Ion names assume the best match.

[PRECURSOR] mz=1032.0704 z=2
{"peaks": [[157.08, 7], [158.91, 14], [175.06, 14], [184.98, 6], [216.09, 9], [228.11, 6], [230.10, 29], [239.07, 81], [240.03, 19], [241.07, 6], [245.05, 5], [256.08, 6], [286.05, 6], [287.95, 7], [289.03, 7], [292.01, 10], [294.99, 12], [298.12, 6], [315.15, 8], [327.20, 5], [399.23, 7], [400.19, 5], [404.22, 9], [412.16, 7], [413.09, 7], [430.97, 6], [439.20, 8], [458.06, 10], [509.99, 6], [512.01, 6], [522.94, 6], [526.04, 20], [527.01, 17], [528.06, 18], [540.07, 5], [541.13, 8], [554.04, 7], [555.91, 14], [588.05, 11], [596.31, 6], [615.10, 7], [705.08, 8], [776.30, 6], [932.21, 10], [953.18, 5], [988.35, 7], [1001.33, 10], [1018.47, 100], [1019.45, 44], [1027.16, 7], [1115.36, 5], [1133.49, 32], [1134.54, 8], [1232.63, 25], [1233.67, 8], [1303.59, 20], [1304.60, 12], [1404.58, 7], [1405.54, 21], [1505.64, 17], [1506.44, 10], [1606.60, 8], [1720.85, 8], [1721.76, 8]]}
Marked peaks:
157.08 y(1)-H2O
158.91 b(2)
175.06 y(1)
230.10 b(3)
286.05 y(2)-NH3
315.15 a(4)
404.22 y(3)
439.20 b(5)-H2O
458.06 y(4)-NH3
540.07 b(6)-H2O
541.13 b(6)-NH3
588.05 y(5)
953.18 y(18)^2
1001.33 y(9)-NH3
1018.47 y(9)
1019.45 y(9)+i
1115.36 y(10)-H2O
1133.49 y(10)
1134.54 y(10)+i
1232.63 y(11)
1233.67 y(11)+i
1303.59 y(12)
1304.60 y(12)+i
1404.58 y(13)
1505.64 y(14)
1506.44 y(14)+i
1606.60 y(15)
1720.85 y(16)
1721.76 y(16)+i
Match: TGAINTTTAVN(deam)PFSVLATKR, 98%
Modifications: deamidation on N11 | Precursor error: +9.9 ppm | Explained intensity: 55% | Backbone bonds with an ion: 13 of 19 | Protein: Putative major head protein (ORF122, F1D1E5) | Residues: 169-188 | Neutral mass: 2062.126 Da | Residues the ladder does not order: T1-G2, P12-V15, L16-A17, T18-K19

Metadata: Species in the dataset: Vibrio cholerae O1 biovar El Tor str. N16961 and Vibrio phage ICP1_2006_E. Enzyme: trypsin. Fragmentation: HCD; instrument: Orbitrap Fusion Lumos. Fragments were measured at unit resolution, so match them within 0.5 m/z.